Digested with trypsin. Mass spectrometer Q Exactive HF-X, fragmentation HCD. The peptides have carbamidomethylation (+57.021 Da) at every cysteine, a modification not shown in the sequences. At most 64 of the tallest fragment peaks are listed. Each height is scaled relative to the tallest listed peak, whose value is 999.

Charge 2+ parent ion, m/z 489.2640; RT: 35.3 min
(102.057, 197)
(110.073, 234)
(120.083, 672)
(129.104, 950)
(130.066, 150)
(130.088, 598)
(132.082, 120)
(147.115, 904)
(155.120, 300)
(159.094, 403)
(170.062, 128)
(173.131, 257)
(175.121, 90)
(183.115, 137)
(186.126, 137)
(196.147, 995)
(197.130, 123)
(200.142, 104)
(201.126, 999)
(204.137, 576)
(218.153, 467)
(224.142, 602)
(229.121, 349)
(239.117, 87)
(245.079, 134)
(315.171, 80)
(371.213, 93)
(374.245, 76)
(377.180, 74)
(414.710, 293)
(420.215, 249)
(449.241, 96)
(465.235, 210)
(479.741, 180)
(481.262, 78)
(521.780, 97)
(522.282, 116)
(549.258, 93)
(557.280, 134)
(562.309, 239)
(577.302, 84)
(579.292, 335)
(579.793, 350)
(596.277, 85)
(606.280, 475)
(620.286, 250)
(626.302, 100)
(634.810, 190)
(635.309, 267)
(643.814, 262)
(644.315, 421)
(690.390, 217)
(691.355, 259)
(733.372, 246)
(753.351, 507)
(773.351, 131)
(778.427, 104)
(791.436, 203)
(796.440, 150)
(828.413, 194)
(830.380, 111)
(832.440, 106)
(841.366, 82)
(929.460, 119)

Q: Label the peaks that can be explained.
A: y1 (147.115), y4 (449.241), y5 (577.302), y6 (690.390), y7 (791.436), y1-H2O (129.104), y1-NH3 (130.088), b5-NH3 (626.302), imm(W) (159.094)

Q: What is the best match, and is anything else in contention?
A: {"WTLQNTSK": "confident, 99%"}

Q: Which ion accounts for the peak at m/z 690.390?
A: Peak at m/z 690.390, assigned y6: the last 6 residues (LQNTSK), charge 1+.

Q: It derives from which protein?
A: Uncharacterized protein (CKN69_04145, A0A7Z8D048, Carnobacterium divergens), residues 153 to 160.